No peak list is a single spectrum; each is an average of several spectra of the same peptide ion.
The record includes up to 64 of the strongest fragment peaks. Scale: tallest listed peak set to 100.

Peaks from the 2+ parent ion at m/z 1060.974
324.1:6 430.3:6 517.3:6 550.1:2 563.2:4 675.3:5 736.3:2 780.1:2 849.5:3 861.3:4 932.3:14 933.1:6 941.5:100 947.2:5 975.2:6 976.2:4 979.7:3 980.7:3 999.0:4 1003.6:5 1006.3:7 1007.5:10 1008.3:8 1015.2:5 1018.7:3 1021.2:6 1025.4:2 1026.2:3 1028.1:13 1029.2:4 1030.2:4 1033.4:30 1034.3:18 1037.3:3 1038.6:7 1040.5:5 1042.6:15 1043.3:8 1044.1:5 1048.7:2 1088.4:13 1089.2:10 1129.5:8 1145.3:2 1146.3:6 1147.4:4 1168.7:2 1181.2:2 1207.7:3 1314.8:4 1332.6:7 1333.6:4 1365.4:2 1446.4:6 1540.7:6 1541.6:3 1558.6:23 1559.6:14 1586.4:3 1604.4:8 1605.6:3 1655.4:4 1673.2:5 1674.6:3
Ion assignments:
ion	m/z
y4	430.3
y7 +GTS	675.3
y9 +GE	861.3
y11 +GD	1033.4
y12 +I	1146.3
y13 +W	1332.6
y15 +PE	1558.6
y18 2+ +PPE	941.5
b5	563.2
b8 +PEW	975.2
b9 +I	1088.4
b10 +G	1145.3
b13 +DGE	1446.4
b15 +GT	1604.4
y11-H2O	1015.2
y12-NH3	1129.5
y15-H2O	1540.7
y18-H2O 2+	932.3
b16-NH3	1674.6
a8	947.2
y11 M+1	1034.3
y12 M+1	1147.4
y13 M+1	1333.6
y15 M+1	1559.6
b15 M+1	1605.6
Candidate peptides:
  Q[Gln->pyro-Glu]QPPEPEWIGDGEGTSPADK [very high, 99%]
PTMs: cyclisation to pyroglutamate on Q1 | Molecular formula: C92H133N23O35 | Matched intensity: 62% | Protein: ATP-binding cassette sub-family F member 1 (Abcf1, Q6MG08) | Protein positions: 7-26 | Species: Rattus norvegicus

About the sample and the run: Sample from Rattus norvegicus. The technique used to fragment the peptides was CID. Expect fragment mass errors of up to 0.5 m/z.